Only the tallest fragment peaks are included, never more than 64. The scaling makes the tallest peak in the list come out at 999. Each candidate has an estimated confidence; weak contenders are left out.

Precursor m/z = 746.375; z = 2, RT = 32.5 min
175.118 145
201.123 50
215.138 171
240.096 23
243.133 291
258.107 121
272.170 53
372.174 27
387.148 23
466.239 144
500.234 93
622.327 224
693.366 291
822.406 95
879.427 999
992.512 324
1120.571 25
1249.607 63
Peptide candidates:
1. IEEQLGEAGVYAGR, probability 99%
Modifications: none | Formula: C64H102N18O23 | Share of listed intensity explained: 97% | Bonds covered: 9 of 13 | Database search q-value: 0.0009 | Neutral mass: 1490.735 Da | Order not fixed by the main ion series: I1-E2, G9-V10, Y11-G13
Peak identities: 175.12 = y1; 466.24 = y4; 622.33 = y6; 693.37 = y7; 822.41 = y8; 879.43 = y9; 992.51 = y10; 1120.57 = y11; 1249.61 = y12; 243.13 = b2; 372.17 = b3; 500.23 = b4; 215.14 = a2; 240.10 = int EQ-H2O; 258.11 = int EQ; 387.15 = int EEQ

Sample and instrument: Sample details: organism: Homo sapiens; material: dental calculus (ancient). Proteins were subjected to digestion with trypsin. Acquisition instrument: Q Exactive HF.